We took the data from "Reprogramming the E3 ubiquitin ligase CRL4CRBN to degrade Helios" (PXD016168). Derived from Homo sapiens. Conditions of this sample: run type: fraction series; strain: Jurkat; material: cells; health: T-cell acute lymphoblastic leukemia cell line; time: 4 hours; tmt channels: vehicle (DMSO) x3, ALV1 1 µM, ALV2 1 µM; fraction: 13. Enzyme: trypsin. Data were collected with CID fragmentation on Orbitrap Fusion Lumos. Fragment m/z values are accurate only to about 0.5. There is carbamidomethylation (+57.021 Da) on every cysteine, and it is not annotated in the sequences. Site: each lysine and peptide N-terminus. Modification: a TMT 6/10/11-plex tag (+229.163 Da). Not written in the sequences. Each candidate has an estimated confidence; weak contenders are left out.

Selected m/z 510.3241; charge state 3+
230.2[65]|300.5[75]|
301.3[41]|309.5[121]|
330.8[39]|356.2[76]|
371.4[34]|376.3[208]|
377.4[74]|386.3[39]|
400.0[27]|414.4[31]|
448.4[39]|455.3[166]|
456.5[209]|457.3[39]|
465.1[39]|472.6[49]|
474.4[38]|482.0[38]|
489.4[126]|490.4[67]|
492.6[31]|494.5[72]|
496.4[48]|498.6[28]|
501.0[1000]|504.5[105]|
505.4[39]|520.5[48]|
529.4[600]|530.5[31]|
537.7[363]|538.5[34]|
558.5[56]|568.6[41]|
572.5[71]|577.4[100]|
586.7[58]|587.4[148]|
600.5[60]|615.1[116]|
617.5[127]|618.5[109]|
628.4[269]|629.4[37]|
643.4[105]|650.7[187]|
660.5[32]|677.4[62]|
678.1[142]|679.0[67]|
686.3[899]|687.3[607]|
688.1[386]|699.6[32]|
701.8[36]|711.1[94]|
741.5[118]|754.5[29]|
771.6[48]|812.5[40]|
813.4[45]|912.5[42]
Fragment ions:
- y1 +K, 376.3
- y2 +L, 489.4
- y4 +AG, 617.5
- y4++, 309.5
- y9++, 572.5
- b1 +R, 386.3
- b6, 912.5
- b9++ +AGL, 577.4
- y3-NH3, 529.4
- b2-H2O, 496.4
- precursor-H2O+++, 504.5
- y1 isotope, 377.4
- y3-NH3 isotope, 530.5
Top candidate: RQLDGLAGLK - fair